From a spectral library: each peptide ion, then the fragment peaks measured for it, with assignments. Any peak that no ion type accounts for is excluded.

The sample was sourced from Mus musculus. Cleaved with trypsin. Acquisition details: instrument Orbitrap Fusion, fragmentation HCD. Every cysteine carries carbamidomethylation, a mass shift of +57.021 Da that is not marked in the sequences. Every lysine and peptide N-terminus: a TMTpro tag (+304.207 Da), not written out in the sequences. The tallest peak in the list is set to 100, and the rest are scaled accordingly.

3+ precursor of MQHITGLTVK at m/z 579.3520
```text
101.0711  16 = Q immonium
110.0715  75 = H immonium
215.1393  5 = internal-IT
305.2150  12 = intact tag
351.1909  82 = b3++
407.7349  8 = b4++
436.2556  20 = b1
449.2526  6 = b5-H2O++
451.3216  73 = y1
458.2563  6 = b5++
477.7635  11 = b6-H2O++
486.7675  28 = b6++
536.3199  11 = a2
550.3904  19 = y2
564.3154  100 = b2
584.8310  8 = b8-H2O++
651.4388  19 = y3
673.3776  13 = a3
701.3750  37 = b3
764.5220  6 = y4
821.5439  16 = y5
922.5912  20 = y6
```
Estimated confidence: 99%

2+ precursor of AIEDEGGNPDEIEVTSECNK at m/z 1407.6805
```text
305.2153  26 = intact tag
376.2540  71 = b1
451.3239  43 = y1
489.3381  36 = b2
565.3659  36 = y2
618.3838  33 = b3
725.3954  50 = y3
733.4100  100 = b4
862.4542  44 = b5
941.4746  29 = y5
1042.5206  42 = y6
1090.5387  87 = b8
1141.5914  34 = y7
1270.6328  28 = y8
1302.6234  26 = b10
```
Estimated confidence: 99%

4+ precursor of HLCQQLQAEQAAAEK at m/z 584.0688
```text
101.0711  15 = Q immonium
102.0551  12 = E immonium
110.0716  8 = H immonium
115.0867  5 = internal-AA-CO
143.0817  6 = internal-AA
173.0921  9 = internal-AE-CO
200.1042  5 = internal-QA
201.0872  13 = internal-AE
240.0983  8 = internal-EQ-H2O
258.1092  5 = internal-EQ
281.6805  9 = y2-H2O++
305.2155  10 = intact tag
311.1357  7 = internal-QAE-H2O
329.1462  11 = internal-QAE
422.2282  20 = b4++
442.2763  11 = b1
451.3214  63 = y1
477.7452  7 = b5-NH3++
486.2579  100 = b5++
542.8000  49 = b6++
555.3597  13 = b2
562.3543  6 = y2-H2O
580.3652  37 = y2
598.3172  8 = b7-NH3++
606.8293  75 = b7++
633.8344  6 = b8-NH3++
642.3490  62 = b8++
651.4017  41 = y3
706.8699  24 = b9++
715.3876  21 = b3
722.4375  13 = y4
770.8983  13 = b10++
793.4766  8 = y5
806.4177  7 = b11++
843.4521  7 = b4
971.5084  7 = b5
1084.5966  12 = b6
1212.6492  5 = b7
```
Estimated confidence: 99%

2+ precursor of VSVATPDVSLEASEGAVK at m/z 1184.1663
```text
305.2166  37 = intact tag
376.2890  31 = a1
404.2838  86 = b1
451.3217  100 = y1
491.3165  56 = b2
550.3903  29 = y2
562.3923  15 = a3
572.3724  24 = b3-H2O
590.3845  44 = b3
661.4225  84 = b4
678.4495  55 = y4
734.4728  15 = a5
762.4709  90 = b5
894.5214  17 = y6
974.5477  23 = b7
1073.6243  16 = b8
1294.7184  15 = y10
```
Estimated confidence: 99%